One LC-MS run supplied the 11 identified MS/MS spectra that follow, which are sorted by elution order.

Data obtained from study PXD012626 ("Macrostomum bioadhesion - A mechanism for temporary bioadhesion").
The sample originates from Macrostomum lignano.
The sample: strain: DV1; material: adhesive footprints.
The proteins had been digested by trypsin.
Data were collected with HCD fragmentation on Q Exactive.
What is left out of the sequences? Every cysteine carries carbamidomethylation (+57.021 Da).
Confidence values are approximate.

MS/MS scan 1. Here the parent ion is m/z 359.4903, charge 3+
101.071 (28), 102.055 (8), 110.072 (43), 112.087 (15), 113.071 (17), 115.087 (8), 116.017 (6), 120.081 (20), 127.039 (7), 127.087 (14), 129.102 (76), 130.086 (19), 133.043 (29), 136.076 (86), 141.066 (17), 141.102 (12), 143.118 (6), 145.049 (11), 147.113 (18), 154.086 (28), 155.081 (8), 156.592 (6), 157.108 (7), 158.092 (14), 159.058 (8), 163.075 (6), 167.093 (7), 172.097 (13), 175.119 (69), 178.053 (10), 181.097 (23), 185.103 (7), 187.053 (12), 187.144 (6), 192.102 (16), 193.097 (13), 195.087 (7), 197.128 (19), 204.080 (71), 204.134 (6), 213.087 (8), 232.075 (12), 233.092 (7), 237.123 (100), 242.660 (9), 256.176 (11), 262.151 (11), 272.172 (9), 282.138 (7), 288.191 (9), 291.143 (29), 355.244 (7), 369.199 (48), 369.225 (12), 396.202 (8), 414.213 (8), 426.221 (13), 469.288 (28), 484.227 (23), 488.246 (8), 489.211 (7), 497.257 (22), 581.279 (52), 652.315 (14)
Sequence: TYCAPDGHR
Certainty: near certain, 99%
Alternatives: none
Mods: only the fixed ones
Molecular formula: C44H65N15O15S
Precursor neutral mass: 1075.449 Da
Order not fixed by the main ion series: T1-C3
Peak annotations:
101.071 28 ?
102.055 8 ?
110.072 43 imm. H
112.087 15 imm. R-NH3
113.071 17 ?
115.087 8 ?
116.017 6 ?
120.081 20 ?
127.039 7 ?
127.087 14 ?
129.102 76 ?
130.086 19 ?
133.043 29 imm. C(cam)
136.076 86 imm. Y
141.066 17 ?
141.102 12 ?
143.118 6 ?
145.049 11 ?
147.113 18 ?
154.086 28 ?
155.081 8 ?
156.592 6 y2++
157.108 7 y1-H2O
158.092 14 y1-NH3
159.058 8 ?
163.075 6 ?
167.093 7 ?
172.097 13 ?
175.119 69 y1
178.053 10 ?
181.097 23 ?
185.103 7 y3++
187.053 12 ?
187.144 6 ?
192.102 16 ?
193.097 13 ?
195.087 7 ?
197.128 19 ?
204.080 71 ?
204.134 6 ?
213.087 8 ?
232.075 12 ?
233.092 7 ?
237.123 100 a2
242.660 9 ?
256.176 11 ?
262.151 11 ?
272.172 9 ?
282.138 7 y5-H2O++
288.191 9 ?
291.143 29 y5++
355.244 7 ?
369.199 48 y3
369.225 12 ?
396.202 8 ?
414.213 8 ?
426.221 13 ?
469.288 28 ?
484.227 23 y4
488.246 8 ?
489.211 7 ?
497.257 22 ?
581.279 52 y5
652.315 14 y6

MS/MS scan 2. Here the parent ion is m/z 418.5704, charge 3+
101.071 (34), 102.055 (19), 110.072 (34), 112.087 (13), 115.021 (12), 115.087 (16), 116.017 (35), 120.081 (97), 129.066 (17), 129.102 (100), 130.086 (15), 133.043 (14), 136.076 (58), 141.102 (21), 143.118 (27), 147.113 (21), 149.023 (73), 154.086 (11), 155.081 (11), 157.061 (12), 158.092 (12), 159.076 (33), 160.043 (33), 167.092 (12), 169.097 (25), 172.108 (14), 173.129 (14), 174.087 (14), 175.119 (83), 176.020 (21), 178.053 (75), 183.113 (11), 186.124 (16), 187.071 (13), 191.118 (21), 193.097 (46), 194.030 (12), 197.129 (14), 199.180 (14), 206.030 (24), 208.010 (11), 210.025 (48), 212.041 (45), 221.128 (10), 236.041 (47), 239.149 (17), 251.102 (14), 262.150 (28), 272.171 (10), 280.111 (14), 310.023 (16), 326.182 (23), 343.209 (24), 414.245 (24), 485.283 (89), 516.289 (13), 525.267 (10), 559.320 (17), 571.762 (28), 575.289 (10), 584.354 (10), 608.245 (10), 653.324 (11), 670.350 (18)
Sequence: KIEGNQVAAPAR
Certainty: very likely, 90%
Alternatives: none
Mods: none
Molecular formula: C53H92N18O17
Precursor neutral mass: 1252.689 Da
Order not fixed by the main ion series: K1-Q6, P10-A11
Peak annotations:
101.071 34 imm. Q
102.055 19 imm. E
110.072 34 ?
112.087 13 imm. R-NH3
115.021 12 ?
115.087 16 ?
116.017 35 ?
120.081 97 ?
129.066 17 ?
129.102 100 ?
130.086 15 ?
133.043 14 ?
136.076 58 ?
141.102 21 ?
143.118 27 ?
147.113 21 ?
149.023 73 ?
154.086 11 ?
155.081 11 ?
157.061 12 ?
158.092 12 y1-NH3
159.076 33 ?
160.043 33 ?
167.092 12 ?
169.097 25 ?
172.108 14 y3++
173.129 14 ?
174.087 14 ?
175.119 83 y1
176.020 21 ?
178.053 75 ?
183.113 11 ?
186.124 16 ?
187.071 13 ?
191.118 21 ?
193.097 46 ?
194.030 12 ?
197.129 14 ?
199.180 14 ?
206.030 24 ?
208.010 11 ?
210.025 48 ?
212.041 45 ?
221.128 10 ?
236.041 47 ?
239.149 17 ?
251.102 14 ?
262.150 28 ?
272.171 10 ?
280.111 14 ?
310.023 16 ?
326.182 23 y3-NH3
343.209 24 y3
414.245 24 y4
485.283 89 y5
516.289 13 ?
525.267 10 b5-NH3
559.320 17 ?
571.762 28 ?
575.289 10 ?
584.354 10 y6
608.245 10 ?
653.324 11 b6-NH3
670.350 18 b6

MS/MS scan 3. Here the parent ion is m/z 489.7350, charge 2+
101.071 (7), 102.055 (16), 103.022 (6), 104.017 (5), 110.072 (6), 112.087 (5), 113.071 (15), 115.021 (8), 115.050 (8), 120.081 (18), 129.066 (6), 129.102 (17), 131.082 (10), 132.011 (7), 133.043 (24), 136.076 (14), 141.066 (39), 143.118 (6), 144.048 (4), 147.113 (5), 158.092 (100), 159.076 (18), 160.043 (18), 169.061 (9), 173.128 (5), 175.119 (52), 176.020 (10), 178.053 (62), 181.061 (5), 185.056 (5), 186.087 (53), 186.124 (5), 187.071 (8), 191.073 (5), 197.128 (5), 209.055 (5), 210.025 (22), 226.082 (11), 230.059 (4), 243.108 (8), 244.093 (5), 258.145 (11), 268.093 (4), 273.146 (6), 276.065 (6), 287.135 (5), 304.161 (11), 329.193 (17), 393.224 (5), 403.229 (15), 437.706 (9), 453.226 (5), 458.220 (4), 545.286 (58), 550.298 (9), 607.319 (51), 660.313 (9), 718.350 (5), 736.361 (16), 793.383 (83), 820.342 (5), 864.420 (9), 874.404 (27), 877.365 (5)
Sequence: NAGEGFVER
Certainty: near certain, 99%
Alternatives: none
Mods: none
Molecular formula: C41H63N13O15
Precursor neutral mass: 977.455 Da
Order not fixed by the main ion series: none
Peak annotations:
101.071 7 AG-CO internal
102.055 16 imm. E
103.022 6 ?
104.017 5 ?
110.072 6 ?
112.087 5 imm. R-NH3
113.071 15 ?
115.021 8 ?
115.050 8 ?
120.081 18 imm. F
129.066 6 AG internal
129.102 17 ?
131.082 10 ?
132.011 7 ?
133.043 24 ?
136.076 14 ?
141.066 39 ?
143.118 6 ?
144.048 4 ?
147.113 5 ?
158.092 100 a2
159.076 18 GE-CO internal
160.043 18 ?
169.061 9 b2-NH3
173.128 5 ?
175.119 52 y1
176.020 10 ?
178.053 62 ?
181.061 5 ?
185.056 5 ?
186.087 53 b2
186.124 5 ?
187.071 8 GE internal
191.073 5 ?
197.128 5 ?
209.055 5 ?
210.025 22 ?
226.082 11 b3-NH3
230.059 4 ?
243.108 8 b3
244.093 5 GEG internal
258.145 11 ?
268.093 4 ?
273.146 6 ?
276.065 6 ?
287.135 5 y2-NH3
304.161 11 y2
329.193 17 ?
393.224 5 ?
403.229 15 y3
437.706 9 ?
453.226 5 ?
458.220 4 ?
545.286 58 ?
550.298 9 y4
607.319 51 y5
660.313 9 ?
718.350 5 y6-H2O
736.361 16 y6
793.383 83 y7
820.342 5 ?
864.420 9 y8
874.404 27 ?
877.365 5 ?

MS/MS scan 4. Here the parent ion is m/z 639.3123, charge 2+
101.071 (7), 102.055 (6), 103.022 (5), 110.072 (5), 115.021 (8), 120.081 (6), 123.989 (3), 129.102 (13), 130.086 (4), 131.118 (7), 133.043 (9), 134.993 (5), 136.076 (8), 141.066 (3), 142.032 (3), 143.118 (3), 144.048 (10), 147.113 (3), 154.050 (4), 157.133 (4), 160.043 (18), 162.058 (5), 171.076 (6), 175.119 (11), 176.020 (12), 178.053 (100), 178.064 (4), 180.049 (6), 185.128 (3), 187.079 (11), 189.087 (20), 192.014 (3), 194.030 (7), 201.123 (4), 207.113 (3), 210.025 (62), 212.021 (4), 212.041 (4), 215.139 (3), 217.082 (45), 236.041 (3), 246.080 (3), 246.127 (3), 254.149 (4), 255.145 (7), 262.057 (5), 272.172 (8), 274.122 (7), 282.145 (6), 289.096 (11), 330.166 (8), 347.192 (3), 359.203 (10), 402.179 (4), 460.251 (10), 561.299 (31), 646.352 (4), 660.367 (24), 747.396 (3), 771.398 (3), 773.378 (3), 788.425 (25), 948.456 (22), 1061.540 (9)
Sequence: SELCQVTTSPR
Certainty: near certain, 99%
Alternatives: none
Mods: only the fixed ones
Molecular formula: C51H88N16O20S
Precursor neutral mass: 1276.610 Da
Order not fixed by the main ion series: S1-E2
Peak annotations:
101.071 7 imm. Q
102.055 6 imm. E
103.022 5 ?
110.072 5 ?
115.021 8 ?
120.081 6 ?
123.989 3 ?
129.102 13 ?
130.086 4 ?
131.118 7 ?
133.043 9 imm. C(cam)
134.993 5 ?
136.076 8 ?
141.066 3 ?
142.032 3 ?
143.118 3 ?
144.048 10 ?
147.113 3 ?
154.050 4 ?
157.133 4 ?
160.043 18 ?
162.058 5 ?
171.076 6 ?
175.119 11 y1
176.020 12 ?
178.053 100 ?
178.064 4 ?
180.049 6 ?
185.128 3 ?
187.079 11 ?
189.087 20 a2
192.014 3 ?
194.030 7 ?
201.123 4 ?
207.113 3 ?
210.025 62 ?
212.021 4 ?
212.041 4 ?
215.139 3 ?
217.082 45 b2
236.041 3 ?
246.080 3 ?
246.127 3 ?
254.149 4 ?
255.145 7 y2-NH3
262.057 5 ?
272.172 8 y2
274.122 7 ?
282.145 6 ?
289.096 11 ?
330.166 8 b3
347.192 3 ?
359.203 10 y3
402.179 4 LCQ internal
460.251 10 y4
561.299 31 y5
646.352 4 ?
660.367 24 y6
747.396 3 ?
771.398 3 y7-NH3
773.378 3 ?
788.425 25 y7
948.456 22 y8
1061.540 9 y9

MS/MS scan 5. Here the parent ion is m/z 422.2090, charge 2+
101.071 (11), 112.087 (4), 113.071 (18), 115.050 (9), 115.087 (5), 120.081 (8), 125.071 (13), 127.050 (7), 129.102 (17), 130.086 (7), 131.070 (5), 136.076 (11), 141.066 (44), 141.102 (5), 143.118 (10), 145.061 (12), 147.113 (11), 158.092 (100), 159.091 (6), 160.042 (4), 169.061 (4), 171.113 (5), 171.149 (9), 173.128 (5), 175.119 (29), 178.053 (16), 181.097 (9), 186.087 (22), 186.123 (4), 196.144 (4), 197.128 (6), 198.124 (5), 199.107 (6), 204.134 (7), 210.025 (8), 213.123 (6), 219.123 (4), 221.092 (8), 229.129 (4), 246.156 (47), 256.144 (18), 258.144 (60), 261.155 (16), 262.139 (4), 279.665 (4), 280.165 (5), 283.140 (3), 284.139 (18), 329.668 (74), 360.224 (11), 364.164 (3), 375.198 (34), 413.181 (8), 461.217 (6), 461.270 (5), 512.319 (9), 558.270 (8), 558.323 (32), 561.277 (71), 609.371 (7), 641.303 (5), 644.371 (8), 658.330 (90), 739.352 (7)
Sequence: NAPWEAR
Certainty: near certain, 98%
Alternatives: none
Mods: none
Molecular formula: C37H54N12O11
Precursor neutral mass: 842.403 Da
Order not fixed by the main ion series: N1-A2
Peak annotations:
101.071 11 ?
112.087 4 imm. R-NH3
113.071 18 ?
115.050 9 ?
115.087 5 ?
120.081 8 ?
125.071 13 ?
127.050 7 ?
129.102 17 ?
130.086 7 ?
131.070 5 ?
136.076 11 ?
141.066 44 ?
141.102 5 ?
143.118 10 ?
145.061 12 ?
147.113 11 ?
158.092 100 a2
159.091 6 imm. W
160.042 4 ?
169.061 4 b2-NH3
171.113 5 ?
171.149 9 ?
173.128 5 ?
175.119 29 y1
178.053 16 ?
181.097 9 ?
186.087 22 b2
186.123 4 ?
196.144 4 ?
197.128 6 ?
198.124 5 ?
199.107 6 ?
204.134 7 ?
210.025 8 ?
213.123 6 ?
219.123 4 ?
221.092 8 ?
229.129 4 y2-NH3
246.156 47 y2
256.144 18 PW-CO internal
258.144 60 ?
261.155 16 ?
262.139 4 ?
279.665 4 ?
280.165 5 ?
283.140 3 b3
284.139 18 PW internal
329.668 74 y5++
360.224 11 ?
364.164 3 ?
375.198 34 y3
413.181 8 PWE internal
461.217 6 ?
461.270 5 ?
512.319 9 ?
558.270 8 ?
558.323 32 ?
561.277 71 y4
609.371 7 ?
641.303 5 y5-NH3
644.371 8 ?
658.330 90 y5
739.352 7 ?

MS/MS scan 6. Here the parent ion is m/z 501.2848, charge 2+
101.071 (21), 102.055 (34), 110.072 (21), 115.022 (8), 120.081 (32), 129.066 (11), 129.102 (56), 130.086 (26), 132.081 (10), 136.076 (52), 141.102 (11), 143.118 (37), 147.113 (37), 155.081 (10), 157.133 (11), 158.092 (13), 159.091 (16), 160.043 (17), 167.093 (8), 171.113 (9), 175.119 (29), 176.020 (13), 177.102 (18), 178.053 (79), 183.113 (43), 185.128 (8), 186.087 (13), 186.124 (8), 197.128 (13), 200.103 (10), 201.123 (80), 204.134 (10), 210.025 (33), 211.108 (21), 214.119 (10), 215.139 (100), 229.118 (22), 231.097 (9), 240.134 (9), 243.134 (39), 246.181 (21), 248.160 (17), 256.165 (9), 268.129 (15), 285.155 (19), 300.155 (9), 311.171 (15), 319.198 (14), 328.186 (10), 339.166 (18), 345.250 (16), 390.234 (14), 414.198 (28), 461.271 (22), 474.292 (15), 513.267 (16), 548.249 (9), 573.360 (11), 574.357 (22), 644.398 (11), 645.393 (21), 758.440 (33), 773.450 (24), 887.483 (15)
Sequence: EVGAALAAATK
Certainty: near certain, 99%
Alternatives: none
Mods: none
Molecular formula: C43H76N12O15
Precursor neutral mass: 1000.555 Da
Order not fixed by the main ion series: E1-V2, G3-A4
Peak annotations:
101.071 21 ?
102.055 34 a1
110.072 21 ?
115.022 8 ?
120.081 32 ?
129.066 11 ?
129.102 56 y1-H2O
130.086 26 y1-NH3
132.081 10 ?
136.076 52 ?
141.102 11 ?
143.118 37 ?
147.113 37 y1
155.081 10 ?
157.133 11 ?
158.092 13 ?
159.091 16 ?
160.043 17 ?
167.093 8 ?
171.113 9 ?
175.119 29 ?
176.020 13 ?
177.102 18 ?
178.053 79 ?
183.113 43 ?
185.128 8 ?
186.087 13 ?
186.124 8 ?
197.128 13 ?
200.103 10 GAA internal
201.123 80 a2
204.134 10 ?
210.025 33 ?
211.108 21 b2-H2O
214.119 10 AAA internal
215.139 100 ?
229.118 22 b2
231.097 9 ?
240.134 9 ?
243.134 39 ?
246.181 21 ?
248.160 17 y2
256.165 9 AAL internal
268.129 15 b3-H2O
285.155 19 ?
300.155 9 ?
311.171 15 ?
319.198 14 y3
328.186 10 ?
339.166 18 b4-H2O
345.250 16 ?
390.234 14 y4
414.198 28 ?
461.271 22 y5
474.292 15 ?
513.267 16 ?
548.249 9 ?
573.360 11 ?
574.357 22 y6
644.398 11 ?
645.393 21 y7
758.440 33 ?
773.450 24 y9
887.483 15 ?

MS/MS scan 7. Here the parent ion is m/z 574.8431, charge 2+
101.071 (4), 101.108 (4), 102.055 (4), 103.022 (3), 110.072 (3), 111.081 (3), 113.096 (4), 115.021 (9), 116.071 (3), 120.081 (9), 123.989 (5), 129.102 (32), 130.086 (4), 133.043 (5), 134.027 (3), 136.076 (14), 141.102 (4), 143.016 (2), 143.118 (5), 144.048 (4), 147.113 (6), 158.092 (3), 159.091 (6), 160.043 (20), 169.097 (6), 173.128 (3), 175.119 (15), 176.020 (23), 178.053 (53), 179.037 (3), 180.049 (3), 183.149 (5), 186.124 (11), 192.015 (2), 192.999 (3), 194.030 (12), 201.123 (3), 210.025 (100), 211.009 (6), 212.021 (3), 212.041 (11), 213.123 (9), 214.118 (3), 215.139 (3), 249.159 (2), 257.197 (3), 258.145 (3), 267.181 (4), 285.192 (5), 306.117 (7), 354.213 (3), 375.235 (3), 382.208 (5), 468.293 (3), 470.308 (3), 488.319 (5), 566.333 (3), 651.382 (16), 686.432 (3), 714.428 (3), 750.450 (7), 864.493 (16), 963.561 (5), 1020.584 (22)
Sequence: KGVNVYLTVR
Certainty: near certain, 99%
Alternatives: none
Mods: none
Molecular formula: C52H89N15O14
Precursor neutral mass: 1147.672 Da
Order not fixed by the main ion series: T8-V9
Peak annotations:
101.071 4 ?
101.108 4 a1
102.055 4 ?
103.022 3 ?
110.072 3 ?
111.081 3 ?
113.096 4 ?
115.021 9 ?
116.071 3 ?
120.081 9 ?
123.989 5 ?
129.102 32 ?
130.086 4 ?
133.043 5 ?
134.027 3 ?
136.076 14 imm. Y
141.102 4 ?
143.016 2 ?
143.118 5 ?
144.048 4 ?
147.113 6 ?
158.092 3 y1-NH3
159.091 6 ?
160.043 20 ?
169.097 6 b2-NH3
173.128 3 ?
175.119 15 y1
176.020 23 ?
178.053 53 ?
179.037 3 ?
180.049 3 ?
183.149 5 ?
186.124 11 b2
192.015 2 ?
192.999 3 ?
194.030 12 ?
201.123 3 ?
210.025 100 ?
211.009 6 ?
212.021 3 ?
212.041 11 ?
213.123 9 ?
214.118 3 ?
215.139 3 ?
249.159 2 ?
257.197 3 a3
258.145 3 ?
267.181 4 b3-H2O
285.192 5 b3
306.117 7 ?
354.213 3 ?
375.235 3 y3
382.208 5 b4-NH3
468.293 3 ?
470.308 3 y4-H2O
488.319 5 y4
566.333 3 parent-NH3++
651.382 16 y5
686.432 3 ?
714.428 3 ?
750.450 7 y6
864.493 16 y7
963.561 5 y8
1020.584 22 y9

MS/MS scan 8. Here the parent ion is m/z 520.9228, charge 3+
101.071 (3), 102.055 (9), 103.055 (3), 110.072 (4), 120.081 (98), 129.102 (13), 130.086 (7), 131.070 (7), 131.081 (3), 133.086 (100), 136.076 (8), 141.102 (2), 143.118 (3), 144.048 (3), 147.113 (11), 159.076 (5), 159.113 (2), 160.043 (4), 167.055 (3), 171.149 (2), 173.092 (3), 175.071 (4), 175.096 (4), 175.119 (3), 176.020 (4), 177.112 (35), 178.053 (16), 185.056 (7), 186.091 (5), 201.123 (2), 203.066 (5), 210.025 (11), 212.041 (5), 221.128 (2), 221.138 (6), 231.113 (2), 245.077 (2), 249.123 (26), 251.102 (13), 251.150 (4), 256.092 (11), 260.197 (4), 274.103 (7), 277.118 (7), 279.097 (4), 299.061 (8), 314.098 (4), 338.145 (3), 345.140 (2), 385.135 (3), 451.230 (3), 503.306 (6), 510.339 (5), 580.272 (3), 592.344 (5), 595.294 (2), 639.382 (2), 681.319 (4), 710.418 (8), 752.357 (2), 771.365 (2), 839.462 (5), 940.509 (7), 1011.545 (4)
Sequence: FEDSAATEAEHLIK
Certainty: near certain, 99%
Alternatives: none
Mods: none
Molecular formula: C68H105N17O25
Precursor neutral mass: 1559.747 Da
Order not fixed by the main ion series: F1-E2, D3-A5, H11-L12
Peak annotations:
101.071 3 ?
102.055 9 imm. E
103.055 3 ?
110.072 4 imm. H
120.081 98 imm. F
129.102 13 y1-H2O
130.086 7 y1-NH3
131.070 7 ?
131.081 3 ?
133.086 100 ?
136.076 8 ?
141.102 2 ?
143.118 3 ?
144.048 3 ?
147.113 11 y1
159.076 5 ?
159.113 2 ?
160.043 4 ?
167.055 3 ?
171.149 2 ?
173.092 3 ?
175.071 4 ?
175.096 4 ?
175.119 3 ?
176.020 4 ?
177.112 35 ?
178.053 16 ?
185.056 7 ?
186.091 5 ?
201.123 2 ?
203.066 5 ?
210.025 11 ?
212.041 5 ?
221.128 2 ?
221.138 6 ?
231.113 2 ?
245.077 2 ?
249.123 26 a2
251.102 13 ?
251.150 4 ?
256.092 11 DSA-H2O internal
260.197 4 y2
274.103 7 DSA internal
277.118 7 b2
279.097 4 ?
299.061 8 ?
314.098 4 ?
338.145 3 AEH internal
345.140 2 DSAA internal
385.135 3 ?
451.230 3 AEHL internal
503.306 6 ?
510.339 5 y4
580.272 3 ?
592.344 5 ?
595.294 2 ?
639.382 2 y5
681.319 4 ?
710.418 8 y6
752.357 2 ?
771.365 2 ?
839.462 5 y7
940.509 7 y8
1011.545 4 y9

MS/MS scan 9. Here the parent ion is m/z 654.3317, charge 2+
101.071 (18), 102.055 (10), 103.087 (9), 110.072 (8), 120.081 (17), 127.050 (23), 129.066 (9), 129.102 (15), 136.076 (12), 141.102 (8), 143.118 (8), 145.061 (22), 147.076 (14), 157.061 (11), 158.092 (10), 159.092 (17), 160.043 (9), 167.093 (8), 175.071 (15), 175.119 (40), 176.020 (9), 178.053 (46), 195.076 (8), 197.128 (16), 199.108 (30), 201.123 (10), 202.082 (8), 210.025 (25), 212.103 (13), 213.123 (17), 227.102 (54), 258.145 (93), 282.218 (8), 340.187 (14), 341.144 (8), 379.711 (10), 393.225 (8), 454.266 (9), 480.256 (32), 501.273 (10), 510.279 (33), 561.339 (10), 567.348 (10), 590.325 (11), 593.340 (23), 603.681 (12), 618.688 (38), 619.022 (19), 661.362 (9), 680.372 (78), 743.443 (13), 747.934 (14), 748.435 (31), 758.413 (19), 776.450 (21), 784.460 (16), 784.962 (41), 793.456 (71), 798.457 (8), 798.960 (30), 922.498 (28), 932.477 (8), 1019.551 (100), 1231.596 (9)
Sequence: SSNPELSISFAR
Certainty: near certain, 99%
Alternatives: none
Mods: none
Molecular formula: C56H90N16O20
Precursor neutral mass: 1306.649 Da
Order not fixed by the main ion series: F10-A11
Peak annotations:
101.071 18 ?
102.055 10 imm. E
103.087 9 ?
110.072 8 ?
120.081 17 imm. F
127.050 23 ?
129.066 9 ?
129.102 15 ?
136.076 12 ?
141.102 8 ?
143.118 8 ?
145.061 22 ?
147.076 14 a2
157.061 11 b2-H2O
158.092 10 y1-NH3
159.092 17 ?
160.043 9 ?
167.093 8 ?
175.071 15 b2
175.119 40 y1
176.020 9 ?
178.053 46 ?
195.076 8 ?
197.128 16 ?
199.108 30 ?
201.123 10 ?
202.082 8 ?
210.025 25 ?
212.103 13 ?
213.123 17 ?
227.102 54 ?
258.145 93 ?
282.218 8 ?
340.187 14 PEL internal
341.144 8 NPE internal
379.711 10 ?
393.225 8 y3
454.266 9 ?
480.256 32 y4
501.273 10 y9-H2O++
510.279 33 y9++
561.339 10 ?
567.348 10 ?
590.325 11 ?
593.340 23 y5
603.681 12 ?
618.688 38 ?
619.022 19 ?
661.362 9 ?
680.372 78 y6
743.443 13 ?
747.934 14 ?
748.435 31 ?
758.413 19 ?
776.450 21 ?
784.460 16 ?
784.962 41 ?
793.456 71 y7
798.457 8 ?
798.960 30 ?
922.498 28 y8
932.477 8 ?
1019.551 100 y9
1231.596 9 ?

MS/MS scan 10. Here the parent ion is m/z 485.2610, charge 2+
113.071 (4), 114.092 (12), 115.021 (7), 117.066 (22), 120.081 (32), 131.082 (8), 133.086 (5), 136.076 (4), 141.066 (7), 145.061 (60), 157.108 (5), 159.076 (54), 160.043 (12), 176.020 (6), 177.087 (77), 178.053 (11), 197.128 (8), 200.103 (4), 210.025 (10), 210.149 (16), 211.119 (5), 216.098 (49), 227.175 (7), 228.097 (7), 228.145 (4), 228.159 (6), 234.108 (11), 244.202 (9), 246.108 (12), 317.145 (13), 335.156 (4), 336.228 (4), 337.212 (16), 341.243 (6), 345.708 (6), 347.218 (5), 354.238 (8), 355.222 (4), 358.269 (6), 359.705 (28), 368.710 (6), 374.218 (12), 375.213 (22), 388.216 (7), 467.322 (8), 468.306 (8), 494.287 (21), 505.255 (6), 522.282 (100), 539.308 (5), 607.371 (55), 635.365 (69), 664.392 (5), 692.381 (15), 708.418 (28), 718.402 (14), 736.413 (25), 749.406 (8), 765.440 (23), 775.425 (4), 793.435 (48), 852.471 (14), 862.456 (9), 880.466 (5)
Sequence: RAFFLTGSA
Certainty: near certain, 99%
Alternatives: none
Mods: none
Molecular formula: C45H68N12O12
Precursor neutral mass: 968.507 Da
Order not fixed by the main ion series: R1-A2
Peak annotations:
113.071 4 ?
114.092 12 ?
115.021 7 ?
117.066 22 GS-CO internal
120.081 32 imm. F
131.082 8 ?
133.086 5 ?
136.076 4 ?
141.066 7 ?
145.061 60 GS internal
157.108 5 ?
159.076 54 y2-H2O
160.043 12 ?
176.020 6 ?
177.087 77 y2
178.053 11 ?
197.128 8 ?
200.103 4 ?
210.025 10 ?
210.149 16 ?
211.119 5 b2-NH3
216.098 49 y3-H2O
227.175 7 ?
228.097 7 TGS-H2O internal
228.145 4 b2
228.159 6 ?
234.108 11 y3
244.202 9 ?
246.108 12 TGS internal
317.145 13 y4-H2O
335.156 4 y4
336.228 4 ?
337.212 16 ?
341.243 6 ?
345.708 6 ?
347.218 5 a3
354.238 8 ?
355.222 4 ?
358.269 6 ?
359.705 28 b6-H2O++
368.710 6 b6++
374.218 12 ?
375.213 22 b3
388.216 7 b7-H2O++
467.322 8 ?
468.306 8 ?
494.287 21 a4
505.255 6 b4-NH3
522.282 100 b4
539.308 5 ?
607.371 55 a5
635.365 69 b5
664.392 5 ?
692.381 15 ?
708.418 28 a6
718.402 14 b6-H2O
736.413 25 b6
749.406 8 ?
765.440 23 a7
775.425 4 b7-H2O
793.435 48 b7
852.471 14 a8
862.456 9 b8-H2O
880.466 5 b8

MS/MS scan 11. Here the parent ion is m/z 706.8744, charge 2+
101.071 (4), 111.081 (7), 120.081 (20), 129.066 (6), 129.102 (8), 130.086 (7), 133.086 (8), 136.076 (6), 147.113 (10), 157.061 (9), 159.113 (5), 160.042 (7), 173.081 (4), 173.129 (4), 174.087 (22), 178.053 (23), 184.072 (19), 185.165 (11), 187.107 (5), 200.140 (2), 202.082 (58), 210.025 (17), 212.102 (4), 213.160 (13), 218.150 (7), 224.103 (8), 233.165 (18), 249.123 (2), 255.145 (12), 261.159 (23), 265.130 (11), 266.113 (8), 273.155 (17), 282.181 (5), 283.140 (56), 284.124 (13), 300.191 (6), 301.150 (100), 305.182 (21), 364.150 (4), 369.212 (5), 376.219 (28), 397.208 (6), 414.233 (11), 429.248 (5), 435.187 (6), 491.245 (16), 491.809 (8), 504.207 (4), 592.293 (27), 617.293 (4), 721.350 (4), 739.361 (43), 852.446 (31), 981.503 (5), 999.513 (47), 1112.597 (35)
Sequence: NSVLFLFTDASAK
Certainty: near certain, 99%
Alternatives: none
Mods: none
Molecular formula: C65H101N15O20
Precursor neutral mass: 1411.734 Da
Order not fixed by the main ion series: N1-S2
Peak annotations:
101.071 4 ?
111.081 7 ?
120.081 20 imm. F
129.066 6 ?
129.102 8 y1-H2O
130.086 7 y1-NH3
133.086 8 ?
136.076 6 ?
147.113 10 y1
157.061 9 ?
159.113 5 SV-CO internal
160.042 7 ?
173.081 4 ?
173.129 4 ?
174.087 22 a2
178.053 23 ?
184.072 19 b2-H2O
185.165 11 VL-CO internal
187.107 5 SV internal
200.140 2 y2-H2O
202.082 58 b2
210.025 17 ?
212.102 4 ?
213.160 13 VL internal
218.150 7 y2
224.103 8 ?
233.165 18 LF-CO internal
249.123 2 FT internal
255.145 12 ?
261.159 23 LF internal
265.130 11 ?
266.113 8 ?
273.155 17 a3
282.181 5 SVL-H2O internal
283.140 56 b3-H2O
284.124 13 b3-NH3
300.191 6 SVL internal
301.150 100 b3
305.182 21 y3
364.150 4 FTD internal
369.212 5 ?
376.219 28 y4
397.208 6 b4-NH3
414.233 11 b4
429.248 5 ?
435.187 6 FTDA internal
491.245 16 y5
491.809 8 ?
504.207 4 ?
592.293 27 y6
617.293 4 ?
721.350 4 y7-H2O
739.361 43 y7
852.446 31 y8
981.503 5 y9-H2O
999.513 47 y9
1112.597 35 y10